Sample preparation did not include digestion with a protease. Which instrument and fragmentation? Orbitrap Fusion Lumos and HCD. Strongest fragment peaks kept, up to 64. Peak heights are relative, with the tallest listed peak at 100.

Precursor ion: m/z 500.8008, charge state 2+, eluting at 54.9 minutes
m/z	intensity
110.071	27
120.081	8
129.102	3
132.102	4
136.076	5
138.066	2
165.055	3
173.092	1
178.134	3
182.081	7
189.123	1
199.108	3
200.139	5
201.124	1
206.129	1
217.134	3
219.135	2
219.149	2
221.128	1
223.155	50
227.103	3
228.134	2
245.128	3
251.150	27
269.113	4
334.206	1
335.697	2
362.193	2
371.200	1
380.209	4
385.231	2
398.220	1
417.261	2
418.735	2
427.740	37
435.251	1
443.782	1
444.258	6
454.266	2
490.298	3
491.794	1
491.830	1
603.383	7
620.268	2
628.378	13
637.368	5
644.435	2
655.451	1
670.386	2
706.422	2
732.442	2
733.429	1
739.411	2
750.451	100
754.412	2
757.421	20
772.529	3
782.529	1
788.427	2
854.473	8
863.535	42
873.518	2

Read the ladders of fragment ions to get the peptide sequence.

Precursor: m/z 500.8008; charge: 2+; neutral mass: 999.587 Da.

The y ladder begins at 19.018 (water plus a proton) and is read from the C-terminus:
y1 132.102: +113.084 = L/I
y 490.298: +358.196 = unidentified residues
y 603.383: +113.085 = L/I
y 750.451: +147.068 = F
y 863.535: +113.084 = L/I
The last y ion falls 137.06 short of MH+, which corresponds to H

b series from the N-terminal end, starting value H+ (1.007):
b2 251.150: +250.143 = perhaps H + L/I (order unknown)
b3 398.220: +147.070 = F

These steps get as far as HLFL[358.196]L, leaving the gaps open. Each L may be isoleucine.

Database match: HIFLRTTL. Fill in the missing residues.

Gap 358.196 -> RTT (358.196)
Total: 999.587 Da calculated, 999.587 Da from the precursor.

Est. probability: 99%
Explained peaks: 110.071 (H immonium), 120.081 (F immonium), 132.102 (y1), 223.155 (a2), 251.150 (b2), 334.206 (b5^2+), 380.209 (b3-H2O), 398.220 (b3), 417.261 (internal-FLR), 435.251 (b7^2+), 490.298 (y4), 491.794 (p-H2O^2+), 603.383 (y5), 732.442 (y6-H2O), 733.429 (y6-NH3), 750.451 (y6), 863.535 (y7)